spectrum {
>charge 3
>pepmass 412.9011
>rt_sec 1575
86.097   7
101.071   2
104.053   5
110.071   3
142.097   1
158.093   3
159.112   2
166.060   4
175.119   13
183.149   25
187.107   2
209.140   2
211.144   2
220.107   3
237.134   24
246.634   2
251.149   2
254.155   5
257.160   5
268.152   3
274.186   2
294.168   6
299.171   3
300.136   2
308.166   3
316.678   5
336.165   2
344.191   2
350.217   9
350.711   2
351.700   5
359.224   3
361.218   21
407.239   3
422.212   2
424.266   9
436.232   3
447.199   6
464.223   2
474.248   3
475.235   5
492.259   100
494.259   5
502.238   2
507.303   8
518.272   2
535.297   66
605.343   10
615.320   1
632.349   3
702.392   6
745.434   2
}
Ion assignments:
mz,ion
175.12,y1 +R
274.19,y2 +V
361.22,y3 +S
492.26,y4 +M
246.63,y4++
605.34,y5 +I
702.39,y6 +P
351.70,y6++
237.13,b2 +VH
350.22,b3 +I
407.24,b4 +G
535.30,b5 +Q
268.15,b5++
632.35,b6 +P
316.68,b6++
745.43,b7 +I
158.09,y1-NH3
257.16,y2-NH3
344.19,y3-NH3
474.25,y4-H2O
475.24,y4-NH3
294.17,y5-H2O++
518.27,b5-NH3
615.32,b6-NH3
308.17,b6-NH3++
209.14,a2
507.30,a5
159.11,internal-SV-CO
183.15,internal-PI-CO
187.11,internal-SV
211.14,internal-PI
251.15,internal-HI
299.17,internal-IGQ
436.23,internal-HIGQ
86.10,immonium L/I
101.07,immonium Q
104.05,immonium M
110.07,immonium H
Peptide call: VHIGQPIMSVR (almost certain, 99%)
Formula: C54H93N17O14S
Theoretical neutral mass: 1235.6809 Da
Precursor mass error: +0.5 ppm
Explained intensity: 88%
Bond coverage: 9 of 10
Protein match: Large ribosomal subunit protein uL16 (NEZAVI_LOCUS8730, A0A9P0HCE5)
Protein positions: 129-139
Protein's organism: Nezara viridula
Observed mass: 1235.681 Da
Order taken from the database: V1-H2

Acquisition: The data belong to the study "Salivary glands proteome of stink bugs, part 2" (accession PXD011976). Species sampled: Nezara viridula. The sample: material: salivary glands; sex and stage: mature female; extract: soluble protein extract, trypsin digest. Cleaved with trypsin. MS used: Q Exactive Plus.